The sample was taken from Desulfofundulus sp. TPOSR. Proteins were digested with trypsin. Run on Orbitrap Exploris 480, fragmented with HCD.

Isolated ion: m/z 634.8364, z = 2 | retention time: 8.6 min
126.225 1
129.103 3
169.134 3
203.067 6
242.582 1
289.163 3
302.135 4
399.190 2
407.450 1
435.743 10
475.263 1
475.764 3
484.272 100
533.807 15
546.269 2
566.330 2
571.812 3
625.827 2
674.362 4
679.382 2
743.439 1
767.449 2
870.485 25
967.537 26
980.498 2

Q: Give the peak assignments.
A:
mz,ion
289.163,y2 +NR
546.269,y4 +QE
674.362,y5 +K
870.485,y7 +PV
435.743,y7²⁺
967.537,y8 +P
484.272,y8²⁺
533.807,y9²⁺ +V
203.067,b2 +SD
302.135,b3 +V
399.190,b4 +P
475.263,y8-H2O²⁺
475.764,y8-NH3²⁺
625.827,precursor-H2O²⁺
679.382,internal PPVKQE

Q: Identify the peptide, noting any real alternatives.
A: SDVPPVKQENR (prob. 0.99)

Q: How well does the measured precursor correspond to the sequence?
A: The computed m/z is 634.8333; the error is therefore +4.9 ppm.

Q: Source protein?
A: Rhodanese-related sulfurtransferase (SAMN02745219_00175, A0A1M6AJZ1, Desulfofundulus thermosubterraneus), residues 39 to 49.

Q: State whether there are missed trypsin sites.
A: The missed-cleavage count is 1, with no cut after K7.